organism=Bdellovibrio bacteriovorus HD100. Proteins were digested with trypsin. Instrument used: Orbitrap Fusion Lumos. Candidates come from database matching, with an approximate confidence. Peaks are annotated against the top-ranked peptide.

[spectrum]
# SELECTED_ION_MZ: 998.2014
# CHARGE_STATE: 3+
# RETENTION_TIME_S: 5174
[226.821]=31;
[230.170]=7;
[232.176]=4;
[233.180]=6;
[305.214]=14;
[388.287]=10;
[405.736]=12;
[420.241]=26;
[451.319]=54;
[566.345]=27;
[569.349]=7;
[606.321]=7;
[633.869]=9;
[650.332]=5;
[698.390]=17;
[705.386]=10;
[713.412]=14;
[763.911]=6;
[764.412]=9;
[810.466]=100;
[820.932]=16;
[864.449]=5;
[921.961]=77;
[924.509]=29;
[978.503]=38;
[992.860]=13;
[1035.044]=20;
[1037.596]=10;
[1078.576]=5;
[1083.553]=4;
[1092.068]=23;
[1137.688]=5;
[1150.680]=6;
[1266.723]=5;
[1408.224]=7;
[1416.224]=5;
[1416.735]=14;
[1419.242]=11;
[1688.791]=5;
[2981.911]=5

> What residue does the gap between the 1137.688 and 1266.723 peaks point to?
Peak-to-peak difference 129.035; matches glutamate (E), residue mass 129.043.

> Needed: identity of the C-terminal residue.
K, that is, lysine.

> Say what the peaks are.
y1+ +K(+304.21): 451.319
y2+ +D: 566.345
y3+ +F: 713.412
y4+ +P: 810.466
y4++: 405.736
y5+ +N: 924.509
y6+ +L: 1037.596
y7+ +L: 1150.680
b1+ +(+304.21)-D: 420.241
b2+ +W: 606.321
b3+ +V: 705.386
b4+ +K(+304.21): 1137.688
b4++: 569.349
b5+ +E: 1266.723
b5++: 633.869
b6++ +E: 698.390
b7++ +M: 763.911
b8++ +N: 820.932
b9++ +S: 864.449
b10++ +D: 921.961
b11++ +L: 978.503
b12++ +L: 1035.044
b13++ +N: 1092.068
b13-NH3++: 1083.553
whole tag: 305.214
b7++ 13C: 764.412

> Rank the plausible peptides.
#1 (+304.21)-DWVK(+304.21)EEMNSDLLNPFDK(+304.21) (99%)

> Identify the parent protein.
HD-GYP hydrolase domain containing protein (Bd2325, Q6MKR0), residues 89 to 105.

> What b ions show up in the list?
b1, b2, b3, b4, b5, b6, b7, b8, b9, b10, b11, b12 and b13.

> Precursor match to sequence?
Taking 998.2017 as the calculated m/z, the error equals -0.3 ppm.

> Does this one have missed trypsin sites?
The chain stayed uncut after K4, which makes 1.